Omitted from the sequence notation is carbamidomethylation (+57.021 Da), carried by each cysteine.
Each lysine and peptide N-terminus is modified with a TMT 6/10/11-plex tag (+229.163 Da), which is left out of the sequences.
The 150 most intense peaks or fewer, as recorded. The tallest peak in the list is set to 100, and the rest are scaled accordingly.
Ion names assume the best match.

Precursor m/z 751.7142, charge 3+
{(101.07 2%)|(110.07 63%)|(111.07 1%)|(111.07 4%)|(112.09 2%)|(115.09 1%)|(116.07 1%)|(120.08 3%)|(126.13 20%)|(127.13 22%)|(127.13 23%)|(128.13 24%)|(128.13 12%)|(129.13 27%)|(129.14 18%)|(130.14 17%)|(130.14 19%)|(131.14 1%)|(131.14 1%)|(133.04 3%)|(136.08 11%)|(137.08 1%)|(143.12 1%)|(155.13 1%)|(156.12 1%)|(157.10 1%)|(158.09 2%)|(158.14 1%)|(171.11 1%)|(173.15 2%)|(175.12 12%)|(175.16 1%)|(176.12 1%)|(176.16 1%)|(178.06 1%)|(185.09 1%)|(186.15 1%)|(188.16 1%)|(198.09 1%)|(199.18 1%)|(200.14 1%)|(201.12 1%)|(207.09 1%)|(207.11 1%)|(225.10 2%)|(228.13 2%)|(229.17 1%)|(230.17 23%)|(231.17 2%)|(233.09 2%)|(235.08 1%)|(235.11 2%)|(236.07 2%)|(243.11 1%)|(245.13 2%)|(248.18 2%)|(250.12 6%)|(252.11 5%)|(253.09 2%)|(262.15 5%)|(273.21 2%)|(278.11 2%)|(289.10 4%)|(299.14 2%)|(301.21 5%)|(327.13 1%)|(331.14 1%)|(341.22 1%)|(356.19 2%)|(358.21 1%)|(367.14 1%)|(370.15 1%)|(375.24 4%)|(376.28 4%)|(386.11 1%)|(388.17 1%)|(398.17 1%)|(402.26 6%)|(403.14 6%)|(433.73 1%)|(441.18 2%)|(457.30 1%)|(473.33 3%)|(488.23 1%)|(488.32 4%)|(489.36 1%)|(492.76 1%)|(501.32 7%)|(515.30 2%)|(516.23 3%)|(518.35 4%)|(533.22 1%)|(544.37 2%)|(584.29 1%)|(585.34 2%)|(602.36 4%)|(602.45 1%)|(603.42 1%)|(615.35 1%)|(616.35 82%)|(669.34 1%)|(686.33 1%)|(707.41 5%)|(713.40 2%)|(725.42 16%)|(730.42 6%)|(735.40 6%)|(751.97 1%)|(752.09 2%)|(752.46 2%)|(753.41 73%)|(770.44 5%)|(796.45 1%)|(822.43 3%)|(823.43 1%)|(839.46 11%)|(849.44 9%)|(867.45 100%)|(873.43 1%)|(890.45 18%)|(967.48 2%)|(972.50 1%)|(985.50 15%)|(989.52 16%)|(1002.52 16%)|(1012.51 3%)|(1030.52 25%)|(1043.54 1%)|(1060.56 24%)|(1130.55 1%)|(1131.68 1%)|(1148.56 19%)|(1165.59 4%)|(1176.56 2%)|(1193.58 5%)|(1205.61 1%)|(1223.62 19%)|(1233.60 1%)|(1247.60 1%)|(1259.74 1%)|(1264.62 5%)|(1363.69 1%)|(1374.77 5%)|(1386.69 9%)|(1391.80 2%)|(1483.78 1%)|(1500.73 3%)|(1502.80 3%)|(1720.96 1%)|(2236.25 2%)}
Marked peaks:
y1 +R	175.12
y2 +S	262.15
y3 +L	375.24
y4 +L	488.32
y5 +N	602.36
y6 +Q	730.42
y7 +C	890.45
y8 +V	989.52
y9 +A	1060.56
y10 +Y	1223.62
y11 +Y	1386.69
y12 +N	1500.73
b1 +A	301.21
b2 +T	402.26
b3 +V	501.32
b4 +D	616.35
b5 +H	753.41
b6 +N	867.45
b7 +Y	1030.52
b8 +Y	1193.58
b9 +A	1264.62
b10 +V	1363.69
y1-NH3	158.09
y2-NH3	245.13
y3-NH3	358.21
y5-NH3	585.34
y6-NH3	713.40
y7-NH3	873.43
y8-NH3	972.50
y9-NH3	1043.54
y10-H2O	1205.61
b5-H2O	735.40
b6-H2O	849.44
b7-H2O	1012.51
b8-NH3	1176.56
b9-NH3	1247.60
a1	273.21
a3	473.33
a5	725.42
a6	839.46
a7	1002.52
a8	1165.59
int. AV-CO	143.12
int. AV	171.11
int. NL-CO	200.14
int. TV	201.12
int. YA-CO	207.11
int. DH-CO	225.10
int. NL	228.13
int. YA	235.11
int. QN	243.11
int. NY-CO	250.12
int. HN	252.11
int. DH	253.09
int. NY	278.11
int. CQ	289.10
int. YY-CO	299.14
int. YY	327.13
int. AVC	331.14
int. NLL	341.22
int. QNL	356.19
int. DHN	367.14
int. VCQ	388.17
int. YYA	398.17
int. CQN	403.14
int. NYY	441.18
int. CQNL	516.23
imm Q	101.07
imm H	110.07
imm R-NH3	112.09
imm C(cam)	133.04
imm Y	136.08
cleaved tag	230.17
reporter ion	126.13
reporter ion	127.13
reporter ion	127.13
reporter ion	128.13
reporter ion	128.13
reporter ion	129.13
reporter ion	129.14
reporter ion	130.14
reporter ion	130.14
reporter ion	131.14
reporter ion	131.14
imm H M+1	111.07
imm Y M+1	137.08
y1 M+1	176.12
cleaved tag M+1	231.17
Match: ATVDHNYYAVCQNLLSR
Estimated probability: 0.99
Could also be: nothing close
Share of listed intensity explained: 87%
Backbone bonds with an ion: 16 of 16
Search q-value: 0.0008
Source protein: Divergent protein kinase domain 2A (DIPK2A, Q8NDZ4)
Location: 354-370
Taxon: Homo sapiens
Neutral mass: 2252.121 Da

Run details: The sample was taken from Homo sapiens. The digestion used trypsin. Tandem mass spectra were obtained on Q Exactive HF-X. Processing: isotope clusters collapsed and converted to charge 1; other peaks left as measured.